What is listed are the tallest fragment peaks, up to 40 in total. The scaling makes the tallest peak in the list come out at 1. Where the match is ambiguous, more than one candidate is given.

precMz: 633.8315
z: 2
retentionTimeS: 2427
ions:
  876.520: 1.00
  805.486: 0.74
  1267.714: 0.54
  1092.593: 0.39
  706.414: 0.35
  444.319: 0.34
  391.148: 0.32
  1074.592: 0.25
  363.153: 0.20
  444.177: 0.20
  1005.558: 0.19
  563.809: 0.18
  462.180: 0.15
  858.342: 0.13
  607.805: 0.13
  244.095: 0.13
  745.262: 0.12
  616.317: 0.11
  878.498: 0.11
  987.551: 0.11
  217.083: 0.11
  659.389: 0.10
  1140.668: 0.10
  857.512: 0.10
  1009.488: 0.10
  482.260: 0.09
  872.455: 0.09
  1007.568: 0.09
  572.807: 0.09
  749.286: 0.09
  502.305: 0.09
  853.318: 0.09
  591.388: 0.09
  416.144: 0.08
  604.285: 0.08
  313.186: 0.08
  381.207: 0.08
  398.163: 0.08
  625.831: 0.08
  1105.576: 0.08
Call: SSSEAVDFALLK
Estimated confidence: 99%
Calculated monoisotopic mass: 1265.6503 Da | Mass error: -1.5 ppm | Explained intensity: 61% | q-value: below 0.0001 | Precursor neutral mass: 1265.648 Da | Residues the ladder does not order: A9-K12
Fragment annotation: y8 (876.520), y7 (805.486), y10 (1092.593), y6 (706.414), y4 (444.319), b4 (391.148), y10-H2O (1074.592), a4 (363.153), b5-H2O (444.177), y9 (1005.558), b5 (462.180), b3-H2O (244.095), y9-H2O (987.551), SE internal (217.083), y5 (591.388)

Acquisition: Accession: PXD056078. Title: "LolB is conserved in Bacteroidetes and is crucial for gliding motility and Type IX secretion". Organism(s): Flavobacterium johnsoniae. The digest was prepared with trypsin. The experiment used timsTOF Pro as its mass spectrometer.